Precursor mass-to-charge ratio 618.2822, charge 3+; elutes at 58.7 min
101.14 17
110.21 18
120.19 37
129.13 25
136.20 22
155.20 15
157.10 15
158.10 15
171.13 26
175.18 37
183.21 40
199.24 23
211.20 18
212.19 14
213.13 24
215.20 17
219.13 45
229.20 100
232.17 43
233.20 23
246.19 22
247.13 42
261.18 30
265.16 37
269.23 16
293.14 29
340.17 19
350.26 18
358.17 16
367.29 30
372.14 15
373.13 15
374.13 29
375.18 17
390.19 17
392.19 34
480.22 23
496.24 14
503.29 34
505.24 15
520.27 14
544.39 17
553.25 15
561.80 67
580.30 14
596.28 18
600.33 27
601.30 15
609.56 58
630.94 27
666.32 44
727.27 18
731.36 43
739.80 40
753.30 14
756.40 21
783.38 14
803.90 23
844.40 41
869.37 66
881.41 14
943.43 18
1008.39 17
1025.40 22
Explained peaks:
y1: 175.18
y2: 232.17
y7: 727.27
y11^2: 630.94
y12^2: 666.32
y13^2: 739.80
y14^2: 803.90
y15^2: 869.37
b2: 247.13
y1-H2O: 157.10
y2-NH3: 215.20
b2-H2O: 229.20
b3-NH3: 358.17
b4-NH3: 505.24
a2: 219.13
y10^2 or y15^3: 580.30
imm(F): 120.19
Top hit: DMQFATFQ[+0.9840]RPPEGDGR - probable
Formula: C79H117N23O27S
Mass error: +2.0 ppm
Backbone bonds with an ion: 8 of 15
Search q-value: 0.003
Protein's organism: Salmonella phage
Observed mass: 1851.825 Da
Order not fixed by the main ion series: T6-R9, P10-D14

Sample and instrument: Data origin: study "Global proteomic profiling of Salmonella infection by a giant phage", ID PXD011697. Organism(s): Salmonella phage SPN3US. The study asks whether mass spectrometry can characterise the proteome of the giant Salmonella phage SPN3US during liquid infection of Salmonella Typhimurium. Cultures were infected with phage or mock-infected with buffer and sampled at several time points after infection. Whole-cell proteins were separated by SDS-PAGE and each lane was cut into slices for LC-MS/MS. Sample details: material: cells; medium: M9CA medium with glucose. Proteins were digested with trypsin. Instrument: Orbitrap Fusion Lumos. The fragment scans are low resolution (about ±0.5 m/z).